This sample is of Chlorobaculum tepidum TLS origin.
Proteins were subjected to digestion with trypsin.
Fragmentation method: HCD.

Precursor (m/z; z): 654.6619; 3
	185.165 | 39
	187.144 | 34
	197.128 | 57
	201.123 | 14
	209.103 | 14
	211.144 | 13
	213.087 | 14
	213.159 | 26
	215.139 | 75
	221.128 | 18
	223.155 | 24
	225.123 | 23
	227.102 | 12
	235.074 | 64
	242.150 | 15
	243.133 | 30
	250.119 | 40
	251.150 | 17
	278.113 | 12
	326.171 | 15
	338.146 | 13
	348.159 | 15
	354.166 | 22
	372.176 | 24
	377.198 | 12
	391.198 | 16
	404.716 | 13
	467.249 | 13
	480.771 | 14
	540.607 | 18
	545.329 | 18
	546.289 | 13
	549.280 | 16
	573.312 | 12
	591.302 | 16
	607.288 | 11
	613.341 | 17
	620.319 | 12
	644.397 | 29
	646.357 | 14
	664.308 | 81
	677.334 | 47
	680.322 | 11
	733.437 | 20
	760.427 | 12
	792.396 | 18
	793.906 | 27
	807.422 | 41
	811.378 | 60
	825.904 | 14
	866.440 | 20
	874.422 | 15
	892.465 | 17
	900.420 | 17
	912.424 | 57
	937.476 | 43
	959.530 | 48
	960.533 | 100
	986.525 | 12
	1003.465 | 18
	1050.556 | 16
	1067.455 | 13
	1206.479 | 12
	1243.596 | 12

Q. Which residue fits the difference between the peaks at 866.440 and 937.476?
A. The observed gap, 71.036, agrees with the residue mass of alanine (A), 71.037.

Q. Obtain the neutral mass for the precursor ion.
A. The neutral mass is 1960.964 Da, from (m/z − 1.00728) × 3.

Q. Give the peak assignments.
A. 242.150 -> b5 2+, 377.198 -> y3, 607.288 -> y5, 646.357 -> b6, 664.308 -> y6, 792.396 -> b7-NH3, 811.378 -> y7, 866.440 -> b8, 912.424 -> y8, 937.476 -> b9, 1050.556 -> b10

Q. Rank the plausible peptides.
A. KPVASYYGALTFGTEAMR, very high, 99%

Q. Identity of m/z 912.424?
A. The annotation at m/z 912.424 is y8, which stands for the last 8 residues (TFGTEAMR), charge 1+.

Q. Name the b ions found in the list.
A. b5, b6, b8, b9 and b10.